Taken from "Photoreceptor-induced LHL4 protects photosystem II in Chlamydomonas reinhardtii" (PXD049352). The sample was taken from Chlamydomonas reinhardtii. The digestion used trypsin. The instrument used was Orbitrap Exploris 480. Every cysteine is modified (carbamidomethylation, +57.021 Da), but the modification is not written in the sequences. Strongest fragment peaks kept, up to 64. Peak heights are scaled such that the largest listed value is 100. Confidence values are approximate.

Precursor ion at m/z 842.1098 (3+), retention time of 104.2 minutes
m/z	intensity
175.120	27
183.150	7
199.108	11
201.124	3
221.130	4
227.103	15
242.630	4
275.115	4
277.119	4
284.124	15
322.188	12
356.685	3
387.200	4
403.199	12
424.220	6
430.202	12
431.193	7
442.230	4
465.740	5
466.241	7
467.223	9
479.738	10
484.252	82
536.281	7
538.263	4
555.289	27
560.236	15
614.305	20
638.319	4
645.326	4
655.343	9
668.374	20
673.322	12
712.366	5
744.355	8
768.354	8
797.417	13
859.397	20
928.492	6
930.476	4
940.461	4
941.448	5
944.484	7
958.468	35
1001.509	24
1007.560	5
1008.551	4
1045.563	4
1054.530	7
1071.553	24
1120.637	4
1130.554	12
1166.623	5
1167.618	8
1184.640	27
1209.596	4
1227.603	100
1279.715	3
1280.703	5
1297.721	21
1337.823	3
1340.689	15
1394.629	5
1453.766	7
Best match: [+27.9949]-KGDLNVGM[+15.9949]VLILPEGFELAPPDR
Chance of being right: 85%
Monoisotopic mass: 2523.3043 Da | Error: +1.3 ppm | Share of listed intensity explained: 90% | Bond coverage: 17 of 22 | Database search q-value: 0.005 | Species: Chlamydomonas reinhardtii | Neutral mass: 2523.308 Da | Order taken from the database: K1-L4, N5-V6, P21-D22
Assignments: y1+ (175.120) | int PE-CO (199.108) | int PE (227.103) | y4++ (242.630) | int FE (277.119) | int PEG (284.124) | b7++ (356.685) | y3+ (387.200) | int VGM[+15.9949]V (403.199) | b4-H2O+ (424.220) | b8++ (430.202) | int PEGF (431.193) | b4+ (442.230) | y4-H2O+ (466.241) | y4-NH3+ (467.223) | b9++ (479.738) | y4+ (484.252) | b10++ (536.281) | b5-H2O+ (538.263) | y5+ (555.289) | int PEGFE (560.236) | y11++ (614.305) | b6-NH3+ (638.319) | b6+ (655.343) | y6+ (668.374) | int PEGFEL (673.322) | b7+ (712.366) | y7+ (797.417) | b8+ (859.397) | a9+ (930.476) | b9-H2O+ (940.461) | b9-NH3+ (941.448) | y8+ (944.484) | b9+ (958.468) | y9+ (1001.509) | b10-CH4SO+ (1007.560) | b10-NH3+ (1054.530) | b10+ (1071.553) | b11-CH4SO+ (1120.637) | y10+ (1130.554) | b11-H2O+ (1166.623) | b11-NH3+ (1167.618) | b11+ (1184.640) | y11-H2O+ (1209.596) | y11+ (1227.603) | b12-H2O+ (1279.715) | b12-NH3+ (1280.703) | b12+ (1297.721) | y12+ (1340.689) | y13+ (1453.766)